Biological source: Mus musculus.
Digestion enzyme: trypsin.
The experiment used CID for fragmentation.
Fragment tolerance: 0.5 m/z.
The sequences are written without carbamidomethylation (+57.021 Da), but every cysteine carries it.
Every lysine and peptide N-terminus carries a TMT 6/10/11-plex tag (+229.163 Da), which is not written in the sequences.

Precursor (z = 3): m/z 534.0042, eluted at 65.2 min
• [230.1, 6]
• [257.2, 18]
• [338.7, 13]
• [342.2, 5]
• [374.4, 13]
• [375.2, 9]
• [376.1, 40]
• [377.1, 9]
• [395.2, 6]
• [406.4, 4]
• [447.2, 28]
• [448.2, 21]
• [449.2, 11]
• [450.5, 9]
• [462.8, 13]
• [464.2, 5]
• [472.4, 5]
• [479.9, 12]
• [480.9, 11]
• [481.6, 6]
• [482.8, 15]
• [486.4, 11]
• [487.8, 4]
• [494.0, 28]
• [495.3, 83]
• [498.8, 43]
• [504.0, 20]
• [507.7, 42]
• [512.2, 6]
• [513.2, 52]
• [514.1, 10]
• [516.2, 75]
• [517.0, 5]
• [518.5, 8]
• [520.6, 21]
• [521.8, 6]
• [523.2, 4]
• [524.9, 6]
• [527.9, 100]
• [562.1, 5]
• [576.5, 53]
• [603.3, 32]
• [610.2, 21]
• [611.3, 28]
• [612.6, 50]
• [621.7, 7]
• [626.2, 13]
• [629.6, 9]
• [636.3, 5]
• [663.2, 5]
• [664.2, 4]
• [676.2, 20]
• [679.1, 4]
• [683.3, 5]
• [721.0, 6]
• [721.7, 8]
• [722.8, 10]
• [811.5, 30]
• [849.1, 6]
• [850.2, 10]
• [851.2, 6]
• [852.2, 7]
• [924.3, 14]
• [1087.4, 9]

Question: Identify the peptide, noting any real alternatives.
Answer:
1. VAILGQLYHK: near certain

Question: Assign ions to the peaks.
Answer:
  376.1 y1+
  676.2 y3+
  338.7 y3++
  487.8 y6++
  636.3 y9++
  626.2 b4+
  683.3 b5+
  342.2 b5++
  924.3 b7+
  462.8 b7++
  612.6 b9++
  257.2 y2++ or b3++
  513.2 y2+ or b3+
  1087.4 y7+ or b8+
  527.9 parent-H2O+++
  377.1 y1+ isotope

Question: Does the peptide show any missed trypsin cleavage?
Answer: None present.

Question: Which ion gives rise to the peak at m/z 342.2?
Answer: Ion: b5++. m/z: 342.2. Corresponds to the first 5 residues (VAILG), charge 2+.

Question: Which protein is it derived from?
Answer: Coiled-coil domain-containing protein 97 (Ccdc97, Q9DBT3), residues 93 to 102.